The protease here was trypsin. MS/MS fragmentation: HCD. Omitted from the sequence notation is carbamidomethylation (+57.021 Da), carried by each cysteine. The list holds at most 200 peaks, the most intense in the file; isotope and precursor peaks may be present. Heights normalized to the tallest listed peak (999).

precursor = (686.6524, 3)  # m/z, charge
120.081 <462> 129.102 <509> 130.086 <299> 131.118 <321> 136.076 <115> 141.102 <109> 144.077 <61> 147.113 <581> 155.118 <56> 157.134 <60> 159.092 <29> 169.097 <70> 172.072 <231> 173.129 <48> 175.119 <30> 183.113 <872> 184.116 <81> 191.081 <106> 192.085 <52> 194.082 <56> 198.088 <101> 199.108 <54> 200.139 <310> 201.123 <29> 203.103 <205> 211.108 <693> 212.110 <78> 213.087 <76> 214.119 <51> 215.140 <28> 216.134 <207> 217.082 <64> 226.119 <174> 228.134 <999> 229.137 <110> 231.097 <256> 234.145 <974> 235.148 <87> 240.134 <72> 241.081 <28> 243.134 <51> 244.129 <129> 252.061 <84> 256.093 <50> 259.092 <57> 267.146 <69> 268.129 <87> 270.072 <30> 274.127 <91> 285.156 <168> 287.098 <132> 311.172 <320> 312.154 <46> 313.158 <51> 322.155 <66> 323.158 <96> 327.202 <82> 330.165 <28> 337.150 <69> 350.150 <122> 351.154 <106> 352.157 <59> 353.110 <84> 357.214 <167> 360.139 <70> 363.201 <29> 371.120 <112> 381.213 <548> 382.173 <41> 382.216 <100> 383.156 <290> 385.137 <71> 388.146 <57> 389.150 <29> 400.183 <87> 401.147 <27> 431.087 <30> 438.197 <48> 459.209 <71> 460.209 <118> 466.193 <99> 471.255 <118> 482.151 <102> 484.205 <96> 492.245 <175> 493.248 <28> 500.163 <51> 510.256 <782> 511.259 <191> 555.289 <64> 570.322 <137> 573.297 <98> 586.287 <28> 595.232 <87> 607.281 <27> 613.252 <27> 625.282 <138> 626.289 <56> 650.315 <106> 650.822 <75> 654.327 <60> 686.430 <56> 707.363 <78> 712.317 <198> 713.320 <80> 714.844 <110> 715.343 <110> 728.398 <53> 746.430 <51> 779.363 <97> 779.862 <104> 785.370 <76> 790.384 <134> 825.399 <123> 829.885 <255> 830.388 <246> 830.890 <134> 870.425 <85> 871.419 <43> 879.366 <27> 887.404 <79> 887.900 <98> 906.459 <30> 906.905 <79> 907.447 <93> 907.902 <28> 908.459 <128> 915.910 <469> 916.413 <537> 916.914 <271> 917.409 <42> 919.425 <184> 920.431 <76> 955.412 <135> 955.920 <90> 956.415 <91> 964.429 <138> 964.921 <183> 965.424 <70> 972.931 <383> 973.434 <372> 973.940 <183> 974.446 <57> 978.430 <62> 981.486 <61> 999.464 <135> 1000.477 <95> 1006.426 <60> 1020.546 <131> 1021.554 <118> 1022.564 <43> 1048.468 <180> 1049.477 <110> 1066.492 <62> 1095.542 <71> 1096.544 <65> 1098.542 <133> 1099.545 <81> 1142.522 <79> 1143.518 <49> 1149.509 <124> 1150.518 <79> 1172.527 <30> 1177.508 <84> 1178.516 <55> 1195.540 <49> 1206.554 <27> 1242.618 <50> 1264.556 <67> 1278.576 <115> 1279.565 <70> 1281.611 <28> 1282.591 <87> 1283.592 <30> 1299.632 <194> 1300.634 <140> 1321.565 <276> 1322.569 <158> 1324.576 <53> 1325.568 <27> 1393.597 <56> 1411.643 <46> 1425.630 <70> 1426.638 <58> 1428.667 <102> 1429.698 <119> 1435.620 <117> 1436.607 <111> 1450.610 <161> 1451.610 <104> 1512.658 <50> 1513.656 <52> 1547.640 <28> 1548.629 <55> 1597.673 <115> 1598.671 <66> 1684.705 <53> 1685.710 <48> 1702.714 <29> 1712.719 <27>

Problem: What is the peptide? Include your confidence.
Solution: LNGDTEEGFNRLSDEFSK
Probability correct: 0.99

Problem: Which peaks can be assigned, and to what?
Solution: 120.081 is imm F; 129.102 is y1-H2O; 130.086 is y1-NH3; 144.077 is internal NG-CO; 147.113 is y1; 172.072 is internal NG; 173.129 is internal LS-CO; 183.113 is internal LS-H2O; 184.116 is internal LS-H2O 13C; 200.139 is a2; 201.123 is internal LS; 203.103 is internal TE-CO; 211.108 is b2-NH3; 212.110 is b2-NH3 13C; 213.087 is internal TE-H2O; 216.134 is y2-H2O; 217.082 is internal DT; 228.134 is b2; 229.137 is b2 13C; 231.097 is internal TE; 234.145 is y2; 235.148 is y2 13C; 241.081 is internal EE-H2O; 259.092 is internal EE; 267.146 is b3-H2O; 268.129 is b3-NH3; 285.156 is b3; 287.098 is internal NGD; 360.139 is internal TEE; 363.201 is y3-H2O; 381.213 is y3; 382.173 is b4-H2O; 382.216 is y3 13C; 383.156 is b4-NH3; 388.146 is internal NGDT; 389.150 is internal NGDT 13C; 400.183 is b4; 484.205 is b5-NH3; 492.245 is y4-H2O; 493.248 is y4-H2O 13C; 510.256 is y4; 511.259 is y4 13C; 613.252 is b6-NH3; 625.282 is y5; 626.289 is y5 13C; 650.315 is y11(2+); 650.822 is y11(2+) 13C; 712.317 is y6; 713.320 is y6 13C; 714.844 is y12(2+); 715.343 is y12(2+) 13C; 779.363 is y13(2+); 779.862 is y13(2+) 13C; 825.399 is y7; 829.885 is y14(2+); 830.388 is y14(2+) 13C; 830.890 is y14(2+) 13C2; 887.404 is y15(2+); 887.900 is y15(2+) 13C; 906.905 is y16-H2O(2+); 915.910 is y16(2+); 916.413 is y16(2+) 13C; 916.914 is y16(2+) 13C2; 917.409 is y16(2+) 13C3; 972.931 is y17(2+); 973.434 is y17(2+) 13C; 973.940 is y17(2+) 13C2; 974.446 is y17(2+) 13C3; 1095.542 is y9; 1096.544 is y9 13C; 1242.618 is y10; 1281.611 is y11-H2O; 1299.632 is y11; 1300.634 is y11 13C; 1411.643 is y12-NH3; 1428.667 is y12

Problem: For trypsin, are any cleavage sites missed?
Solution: The missed-cleavage count is 1, with no cut after R11.

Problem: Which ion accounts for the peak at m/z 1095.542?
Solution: What appears at m/z 1095.542 is y9, namely the last 9 residues (NRLSDEFSK), charge 1+.

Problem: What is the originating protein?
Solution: ATP-dependent RNA helicase DDX50 (DDX50, Q9BQ39), residues 70 to 87.